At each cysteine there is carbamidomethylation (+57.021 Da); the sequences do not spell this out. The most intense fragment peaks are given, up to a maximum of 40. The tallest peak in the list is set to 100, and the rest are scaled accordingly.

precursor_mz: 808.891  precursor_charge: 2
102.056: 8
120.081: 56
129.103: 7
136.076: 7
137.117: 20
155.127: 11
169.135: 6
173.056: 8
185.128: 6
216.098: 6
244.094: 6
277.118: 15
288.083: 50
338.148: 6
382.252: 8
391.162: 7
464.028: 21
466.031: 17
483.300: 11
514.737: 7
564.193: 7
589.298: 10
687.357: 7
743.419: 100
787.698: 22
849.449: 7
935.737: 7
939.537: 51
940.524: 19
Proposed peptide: DGDFENPVPYTGAVK[Label:13C(6)15N(2)] [99%]
Elemental formula: C66[13C]6H105N15[15N]2O25
Bond coverage: 8 of 14
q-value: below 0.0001
From protein: Endoplasmic reticulum resident protein 29 (ERP29, P30040)
Position in protein: 123-137
Residues the ladder does not order: D1-G2, F4-E5, P7-V8, P9-Y10, G12-V14
Assigned peaks: 102.056 = imm(E), 120.081 = imm(F), 136.076 = imm(Y), 137.117 = y1-H2O+, 155.127 = y1+, 173.056 = b2+, 216.098 = int(EN-CO), 244.094 = int(EN), 277.118 = int(FE), 288.083 = b3+, 382.252 = y4+, 391.162 = int(FEN), 483.300 = y5+, 564.193 = b5+, 589.298 = int(PYTGAV), 743.419 = y7+, 939.537 = y9+

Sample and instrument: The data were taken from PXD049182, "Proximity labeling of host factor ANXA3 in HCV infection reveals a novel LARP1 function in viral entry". Conditions of this sample: organism: Homo sapiens; hepatitis C virus; strain: Huh7.5; material: cell lysate streptavidin pull-down; extract: biotinylated proteins, streptavidin enrichment, in-gel trypsin digest. Protease used: trypsin. MS2 spectra: HCD, acquired on Q Exactive.